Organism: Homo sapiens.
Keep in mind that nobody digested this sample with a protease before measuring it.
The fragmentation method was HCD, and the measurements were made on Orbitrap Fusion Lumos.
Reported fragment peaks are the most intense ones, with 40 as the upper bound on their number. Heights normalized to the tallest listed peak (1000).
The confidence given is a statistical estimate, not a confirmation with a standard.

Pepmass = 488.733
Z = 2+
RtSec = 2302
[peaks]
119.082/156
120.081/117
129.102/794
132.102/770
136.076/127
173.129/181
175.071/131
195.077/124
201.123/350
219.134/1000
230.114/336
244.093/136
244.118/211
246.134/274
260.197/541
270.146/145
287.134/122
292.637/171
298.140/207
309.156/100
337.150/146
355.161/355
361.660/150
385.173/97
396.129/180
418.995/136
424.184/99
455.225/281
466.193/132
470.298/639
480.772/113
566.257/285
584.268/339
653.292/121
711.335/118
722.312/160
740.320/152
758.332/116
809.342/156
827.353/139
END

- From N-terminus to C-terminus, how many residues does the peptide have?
  Peptide length = 10 residues.

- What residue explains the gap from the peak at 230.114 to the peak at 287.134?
  gap=57.020; residue=glycine (G); residue mass=57.021

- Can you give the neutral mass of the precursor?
  975.451 Da; that is (m/z − 1.00728) times 2.

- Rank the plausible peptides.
  - TQGPAESSSL (confidence 99%)

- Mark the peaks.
  132.102 (y1), 175.071 (SS internal), 201.123 (y2-H2O), 219.134 (y2), 230.114 (b2), 287.134 (b3), 298.140 (PAE internal), 355.161 (GPAE internal), 385.173 (PAES internal), 455.225 (b5), 566.257 (b6-H2O), 584.268 (b6), 653.292 (b7-H2O), 740.320 (b8-H2O), 758.332 (b8), 827.353 (b9-H2O)